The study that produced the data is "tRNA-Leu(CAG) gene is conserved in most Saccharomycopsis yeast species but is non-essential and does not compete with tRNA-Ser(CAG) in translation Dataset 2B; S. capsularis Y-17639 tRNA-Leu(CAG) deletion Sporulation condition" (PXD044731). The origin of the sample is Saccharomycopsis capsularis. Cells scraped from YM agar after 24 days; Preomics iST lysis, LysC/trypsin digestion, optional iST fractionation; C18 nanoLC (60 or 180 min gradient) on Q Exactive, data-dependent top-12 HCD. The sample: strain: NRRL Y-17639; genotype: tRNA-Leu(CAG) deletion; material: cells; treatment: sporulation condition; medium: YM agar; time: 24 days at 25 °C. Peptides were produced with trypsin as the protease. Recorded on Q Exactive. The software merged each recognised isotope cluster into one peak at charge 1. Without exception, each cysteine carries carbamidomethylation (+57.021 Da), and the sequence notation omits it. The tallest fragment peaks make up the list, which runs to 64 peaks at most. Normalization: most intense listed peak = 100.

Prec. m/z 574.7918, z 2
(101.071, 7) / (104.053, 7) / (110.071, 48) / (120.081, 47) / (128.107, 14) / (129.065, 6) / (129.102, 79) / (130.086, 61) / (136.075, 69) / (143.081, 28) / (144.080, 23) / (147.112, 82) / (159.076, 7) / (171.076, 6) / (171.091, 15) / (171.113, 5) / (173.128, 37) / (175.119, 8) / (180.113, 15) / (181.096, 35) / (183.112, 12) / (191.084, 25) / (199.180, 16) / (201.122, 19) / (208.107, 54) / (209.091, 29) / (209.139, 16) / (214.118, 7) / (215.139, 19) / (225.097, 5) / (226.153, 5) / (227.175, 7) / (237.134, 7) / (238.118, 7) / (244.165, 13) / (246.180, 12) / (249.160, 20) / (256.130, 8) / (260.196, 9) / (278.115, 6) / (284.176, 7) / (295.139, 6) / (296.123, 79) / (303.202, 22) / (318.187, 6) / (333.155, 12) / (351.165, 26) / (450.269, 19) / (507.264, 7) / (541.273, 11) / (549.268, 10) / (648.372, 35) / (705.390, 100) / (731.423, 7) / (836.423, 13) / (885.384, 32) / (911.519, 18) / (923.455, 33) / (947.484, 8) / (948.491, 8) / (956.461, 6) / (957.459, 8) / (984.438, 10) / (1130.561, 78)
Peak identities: y1+ +K = 147.112 | y2+ +V = 246.180 | y3+ +G = 303.202 | y4+ +F = 450.269 | y6+ +PT = 648.372 | y7+ +G = 705.390 | y8+ +M = 836.423 | y9+ +S = 923.455 | y1-H2O+ = 129.102 | y1-NH3+ = 130.086 | b2-H2O+ = 208.107 | b2-NH3+ = 209.091 | b3-H2O+ = 295.139 | b3-NH3+ = 296.123 | b9-H2O+ = 885.384 | a1+ = 101.071 | int GPT-H2O = 238.118 | int GPT = 256.130 | imm(M) = 104.053 | imm(F) = 120.081
Leading candidate: QPSMGPTFGVK
Probability correct: 0.99
Modifications: none
Formula: C51H81N13O15S
Monoisotopic mass: 1147.5696 Da
Mass error: -0.5 ppm
Matched intensity: 50%
Protein match: Trifunctional formate-tetrahydrofolate ligase/methenyltetrahydrofolate cyclohydrolase/methylenetetrahydrofolate dehydrogenase (DASC09_059210, A0AAV5QVI4)
Location: 443-453
Residues whose order the peaks leave open: Q1-P2, P6-T7